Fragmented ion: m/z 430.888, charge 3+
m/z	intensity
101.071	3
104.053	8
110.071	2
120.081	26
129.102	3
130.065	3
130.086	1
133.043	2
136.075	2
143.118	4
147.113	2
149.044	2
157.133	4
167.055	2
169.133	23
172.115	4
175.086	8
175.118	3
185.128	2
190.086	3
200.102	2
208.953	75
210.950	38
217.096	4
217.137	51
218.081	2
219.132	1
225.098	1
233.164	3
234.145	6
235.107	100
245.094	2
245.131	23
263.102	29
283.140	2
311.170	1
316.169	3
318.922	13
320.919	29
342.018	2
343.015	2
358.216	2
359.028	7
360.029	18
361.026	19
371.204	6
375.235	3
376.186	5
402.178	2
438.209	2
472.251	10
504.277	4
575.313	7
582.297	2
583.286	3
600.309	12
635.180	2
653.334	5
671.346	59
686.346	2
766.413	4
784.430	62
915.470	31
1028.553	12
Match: DFLMLAQTHSK (0.99)
Mods: none | Chemical formula: C57H91N15O17S | Explained intensity: 62% | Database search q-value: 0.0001 | Species: Homo sapiens | Observed mass: 1289.642 Da | Residues the ladder does not order: D1-F2
Peak annotations:
| m/z | ion |
|---|---|
| 101.071 | imm(Q) |
| 104.053 | imm(M) |
| 110.071 | imm(H) |
| 120.081 | imm(F) |
| 129.102 | y1-H2O |
| 130.086 | y1-NH3 |
| 147.113 | y1 |
| 157.133 | int(LA-CO) |
| 185.128 | int(LA) |
| 200.102 | int(AQ) |
| 217.137 | int(LM-CO) |
| 225.098 | int(HS) |
| 234.145 | y2 |
| 235.107 | a2 |
| 245.094 | b2-H2O |
| 245.131 | int(LM) |
| 263.102 | b2 |
| 316.169 | int(MLA) |
| 358.216 | int(LML) |
| 371.204 | y3 |
| 376.186 | b3 |
| 438.209 | int(AQTH) |
| 472.251 | y4 |
| 582.297 | y5-H2O |
| 583.286 | y5-NH3 |
| 600.309 | y5 |
| 653.334 | y6-H2O |
| 671.346 | y6 |
| 766.413 | y7-H2O |
| 784.430 | y7 |
| 915.470 | y8 |
| 1028.553 | y9 |

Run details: Organism: Homo sapiens. The digest was prepared with trypsin. Acquired on Q Exactive Plus. Where isotope peaks gave a fragment's charge, it was converted to its singly charged m/z.